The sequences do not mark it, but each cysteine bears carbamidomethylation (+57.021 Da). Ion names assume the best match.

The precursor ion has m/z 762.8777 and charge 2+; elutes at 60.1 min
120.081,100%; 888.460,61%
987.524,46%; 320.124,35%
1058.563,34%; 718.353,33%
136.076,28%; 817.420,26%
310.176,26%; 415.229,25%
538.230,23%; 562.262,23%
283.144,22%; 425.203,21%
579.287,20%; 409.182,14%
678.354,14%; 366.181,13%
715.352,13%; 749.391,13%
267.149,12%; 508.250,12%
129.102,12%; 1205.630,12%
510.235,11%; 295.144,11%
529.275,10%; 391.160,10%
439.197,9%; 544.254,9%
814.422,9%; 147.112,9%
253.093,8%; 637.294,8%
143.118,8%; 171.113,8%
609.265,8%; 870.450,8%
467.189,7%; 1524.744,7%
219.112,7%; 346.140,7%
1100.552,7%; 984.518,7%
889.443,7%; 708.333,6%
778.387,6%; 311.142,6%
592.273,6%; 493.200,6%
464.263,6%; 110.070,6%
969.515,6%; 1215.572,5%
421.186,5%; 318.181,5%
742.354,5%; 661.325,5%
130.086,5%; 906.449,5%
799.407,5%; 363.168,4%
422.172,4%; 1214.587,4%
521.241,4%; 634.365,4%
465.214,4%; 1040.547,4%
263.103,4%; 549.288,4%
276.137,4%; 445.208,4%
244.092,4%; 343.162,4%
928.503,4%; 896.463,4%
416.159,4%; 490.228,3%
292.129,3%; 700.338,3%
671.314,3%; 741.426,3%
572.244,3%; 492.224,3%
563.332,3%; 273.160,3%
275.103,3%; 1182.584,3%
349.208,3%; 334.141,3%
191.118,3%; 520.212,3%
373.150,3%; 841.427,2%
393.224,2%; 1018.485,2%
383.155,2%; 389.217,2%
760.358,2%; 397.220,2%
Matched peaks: 147.112 (y1), 310.176 (y2), 425.203 (y3), 562.262 (y4), 661.325 (y5), 718.353 (y6), 817.420 (y7), 888.460 (y8), 987.524 (y9), 1058.563 (y10), 1205.630 (y11), 320.124 (b3), 467.189 (b4), 538.230 (b5), 637.294 (b6), 708.333 (b7), 1100.552 (b11), 1215.572 (b12), 129.102 (y1-H2O), 130.086 (y1-NH3), 544.254 (y4-H2O), 292.129 (a3), 439.197 (a4), 510.235 (a5), 1524.744 (prec), 143.118 (internal-AV-CO), 171.113 (internal-AV), 191.118 (internal-FA-CO), 219.112 (internal-FA), 253.093 (internal-HN[Deamidated]), 263.103 (internal-DF), 267.149 (internal-FF-CO), 295.144 (internal-FF), 318.181 (internal-FAV), 366.181 (internal-FFA), 389.217 (internal-FAVA), 393.224 (internal-VGVH), 409.182 (internal-GVHN[Deamidated]), 416.159 (internal-HN[Deamidated]Y), 110.070 (Imm-H), 120.081 (Imm-F), 136.076 (Imm-Y)
Hits:
1) GDFFAVAVGVHN[Deamidated]YK (confidence 99%)
Mods: deamidation on N12
Formula: C72H101N17O20
Protein's organism: Sordaria macrospora
Observed mass: 1523.741 Da

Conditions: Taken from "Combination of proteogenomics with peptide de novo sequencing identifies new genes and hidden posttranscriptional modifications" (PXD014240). The analysed material came from Sordaria macrospora. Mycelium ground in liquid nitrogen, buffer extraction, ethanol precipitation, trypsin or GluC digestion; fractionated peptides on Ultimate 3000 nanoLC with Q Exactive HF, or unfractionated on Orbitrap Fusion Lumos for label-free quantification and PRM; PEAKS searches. Conditions of this sample: strain: R19027 (wild type); genotype: wild type; genome: PRJNA391581; material: mycelium; time: 7 days; medium: BMM liquid medium; method: trypsin digestion, pH 8. Peptides were generated by digestion with trypsin.